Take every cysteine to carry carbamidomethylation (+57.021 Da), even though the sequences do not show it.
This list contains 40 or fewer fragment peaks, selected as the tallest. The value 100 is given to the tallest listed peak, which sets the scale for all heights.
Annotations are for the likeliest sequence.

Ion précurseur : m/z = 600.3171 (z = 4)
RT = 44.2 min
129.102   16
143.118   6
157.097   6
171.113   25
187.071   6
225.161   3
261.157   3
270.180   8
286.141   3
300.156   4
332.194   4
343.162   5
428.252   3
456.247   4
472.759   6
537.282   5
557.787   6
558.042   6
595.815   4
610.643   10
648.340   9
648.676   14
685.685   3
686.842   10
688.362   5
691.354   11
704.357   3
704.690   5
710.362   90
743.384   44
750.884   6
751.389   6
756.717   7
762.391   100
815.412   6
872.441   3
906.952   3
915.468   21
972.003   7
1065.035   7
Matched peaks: 129.10 (y1-H2O), 143.12 (a2), 157.10 (int GV), 171.11 (b2), 187.07 (int GE), 261.16 (y2), 270.18 (b3), 286.14 (int VGE), 300.16 (int GEI), 332.19 (y3), 343.16 (int GVGE), 428.25 (a5), 456.25 (b5), 472.76 (y8++), 537.28 (y9++), 557.79 (y20++++), 558.04 (y20++++ M+1), 595.82 (precursor-H2O++++), 610.64 (y16+++), 648.34 (y17+++), 648.68 (y17+++ M+1), 686.84 (y12++), 688.36 (y6), 691.35 (y18+++), 710.36 (y19+++), 743.38 (y20+++), 750.88 (y13++), 751.39 (b21+++), 762.39 (y21+++), 815.41 (y14++), 906.95 (y16-NH3++), 915.47 (y16++), 972.00 (y17++), 1065.04 (y19++)
Sequence: LGVGEISLEKPSDEQKQEVANK, probability 99%
Formula: C102H172N28O38
Calculated monoisotopic mass: 2397.2387 Da
Intensity explained: 95%
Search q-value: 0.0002
Protein: Pre-mRNA-processing protein 45 (prp45, Q09882)
Protein positions: 131-152
Protein's organism: Schizosaccharomyces pombe
Precursor neutral mass: 2397.239 Da
Order not shown by the fragments: S7-L8, P11-D13, Q15-K16, Q17-V19

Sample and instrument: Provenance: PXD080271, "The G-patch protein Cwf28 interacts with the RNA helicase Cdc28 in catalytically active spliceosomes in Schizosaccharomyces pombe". Source organism: Schizosaccharomyces pombe. Sample conditions: strain: h- cwf28-TAP::KanMX4; genotype: Cwf28 C-terminally TAP-tagged; material: tandem affinity purification eluate from cells; treatment: bait: Cwf28-TAP; medium: YE + 5S, 32 °C; extract: tandem affinity purification, tryptic digest. Peptides were generated by digestion with trypsin. Setup: LTQ Orbitrap Elite, HCD.